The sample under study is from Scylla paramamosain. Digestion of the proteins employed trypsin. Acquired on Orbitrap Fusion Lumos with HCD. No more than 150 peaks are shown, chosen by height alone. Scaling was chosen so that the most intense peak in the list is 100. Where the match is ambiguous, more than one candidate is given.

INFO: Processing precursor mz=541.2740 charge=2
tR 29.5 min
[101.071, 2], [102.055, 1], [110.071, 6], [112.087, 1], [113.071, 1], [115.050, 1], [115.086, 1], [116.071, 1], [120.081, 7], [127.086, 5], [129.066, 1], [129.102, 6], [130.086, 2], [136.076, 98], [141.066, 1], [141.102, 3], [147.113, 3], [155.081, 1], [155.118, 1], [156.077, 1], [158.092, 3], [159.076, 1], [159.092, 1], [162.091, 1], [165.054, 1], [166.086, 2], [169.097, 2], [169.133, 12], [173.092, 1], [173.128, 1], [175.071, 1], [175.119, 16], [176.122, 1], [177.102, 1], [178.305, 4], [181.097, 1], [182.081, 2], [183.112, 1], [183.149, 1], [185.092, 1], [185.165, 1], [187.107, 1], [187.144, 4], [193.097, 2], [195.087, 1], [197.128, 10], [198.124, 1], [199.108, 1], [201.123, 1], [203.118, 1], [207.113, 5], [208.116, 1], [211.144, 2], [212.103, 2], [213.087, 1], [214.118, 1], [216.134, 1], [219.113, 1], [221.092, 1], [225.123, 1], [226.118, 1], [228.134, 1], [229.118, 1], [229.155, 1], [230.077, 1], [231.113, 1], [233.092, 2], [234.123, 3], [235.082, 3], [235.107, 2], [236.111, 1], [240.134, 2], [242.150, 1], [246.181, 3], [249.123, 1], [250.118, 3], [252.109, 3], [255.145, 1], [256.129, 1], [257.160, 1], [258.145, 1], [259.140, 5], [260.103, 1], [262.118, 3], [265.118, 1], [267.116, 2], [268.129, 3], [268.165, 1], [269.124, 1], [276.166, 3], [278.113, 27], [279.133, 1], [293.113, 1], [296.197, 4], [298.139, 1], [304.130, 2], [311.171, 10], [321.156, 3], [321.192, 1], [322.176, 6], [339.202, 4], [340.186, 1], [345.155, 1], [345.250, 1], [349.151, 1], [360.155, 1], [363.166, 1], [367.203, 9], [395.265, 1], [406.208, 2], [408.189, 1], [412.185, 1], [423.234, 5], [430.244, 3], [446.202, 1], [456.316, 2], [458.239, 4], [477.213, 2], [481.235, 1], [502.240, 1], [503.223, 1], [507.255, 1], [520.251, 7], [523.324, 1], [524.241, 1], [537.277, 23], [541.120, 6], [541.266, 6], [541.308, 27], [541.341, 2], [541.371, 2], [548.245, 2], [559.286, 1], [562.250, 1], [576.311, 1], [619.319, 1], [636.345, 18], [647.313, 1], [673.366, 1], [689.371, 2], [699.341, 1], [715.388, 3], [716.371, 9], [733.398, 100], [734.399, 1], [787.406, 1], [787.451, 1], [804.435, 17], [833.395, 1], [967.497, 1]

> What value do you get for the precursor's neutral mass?
1080.533 Da, from (m/z − 1.00728) × 2.

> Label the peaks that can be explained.
175.12 y1 +R; 276.17 y2 +T; 423.23 y3 +F; 537.28 y4 +N; 636.35 y5 +V; 733.40 y6 +P; 367.20 y6^2+; 804.44 y7 +A; 967.50 y8 +Y; 115.05 b2 +GG; 278.11 b3 +Y; 349.15 b4 +A; 446.20 b5 +P; 158.09 y1-17; 259.14 y2-17; 406.21 y3-17; 520.25 y4-17; 619.32 y5-17; 715.39 y6-18; 716.37 y6-17; 787.41 y7-17; 260.10 b3-18; 250.12 a3; 321.16 a4; 141.10 int(AP-28); 169.10 int(AP); 169.13 int(PV-28); 193.10 int(GY-28); 197.13 int(PV); 207.11 int(YA-28); 214.12 int(VN); 221.09 int(GY); 231.11 int(FT-18); 234.12 int(NF-28); 235.11 int(YA); 249.12 int(FT); 262.12 int(NF); 268.17 int(APV); 311.17 int(PVN); 345.16 int(NFT-18); 363.17 int(NFT); 458.24 int(PVNF); 559.29 int(PVNFT); 112.09 R-17 immonium; 120.08 F immonium; 136.08 Y immonium; 176.12 y1 iso1; 208.12 int(YA-28) iso1; 236.11 int(YA) iso1; 734.40 y6 iso1

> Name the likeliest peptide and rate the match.
GGYAPVNFTR (prob. 0.99)

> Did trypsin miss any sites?
Missed sites: 0.

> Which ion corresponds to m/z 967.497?
It is y8 at m/z 967.497: the last 8 residues (YAPVNFTR), charge 1+.